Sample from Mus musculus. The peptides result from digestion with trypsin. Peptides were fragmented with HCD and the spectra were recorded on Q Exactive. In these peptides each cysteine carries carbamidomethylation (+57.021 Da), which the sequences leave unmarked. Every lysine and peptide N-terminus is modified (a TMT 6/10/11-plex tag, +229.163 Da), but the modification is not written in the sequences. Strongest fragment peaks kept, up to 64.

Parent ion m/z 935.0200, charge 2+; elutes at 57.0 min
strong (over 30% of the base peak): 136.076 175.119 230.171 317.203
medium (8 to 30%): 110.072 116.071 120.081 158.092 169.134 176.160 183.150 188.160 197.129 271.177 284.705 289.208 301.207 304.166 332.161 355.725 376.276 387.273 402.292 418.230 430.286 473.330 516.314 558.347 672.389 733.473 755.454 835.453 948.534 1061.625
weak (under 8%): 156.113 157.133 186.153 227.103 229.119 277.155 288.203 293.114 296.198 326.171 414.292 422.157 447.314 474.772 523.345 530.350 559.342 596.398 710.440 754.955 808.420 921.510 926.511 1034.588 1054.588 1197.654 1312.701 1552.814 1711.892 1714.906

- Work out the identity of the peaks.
  * 175.12 = y1
* 288.20 = y2
* 387.27 = y3
* 516.31 = y4
* 808.42 = y6
* 921.51 = y7
* 1034.59 = y8
* 1197.65 = y9
* 317.20 = b1
* 430.29 = b2
* 558.35 = b3
* 672.39 = b4
* 835.45 = b5
* 948.53 = b6
* 1061.63 = b7
* 158.09 = y1-NH3
* 271.18 = y2-NH3
* 289.21 = a1
* 402.29 = a2
* 530.35 = a3
* 926.51 = p-NH3²⁺
* 229.12 = int. EV
* 277.16 = int. YL
* 293.11 = int. YE
* 422.16 = int. YEE
* 136.08 = immonium Y
* 230.17 = tag ion

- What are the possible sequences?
  SLQNYLLYEEVLR (high, 99%)

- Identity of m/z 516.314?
  The annotation at m/z 516.314 is y4, which stands for the last 4 residues (EVLR), charge 1+.

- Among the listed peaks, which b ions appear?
  b1, b2, b3, b4, b5, b6 and b7.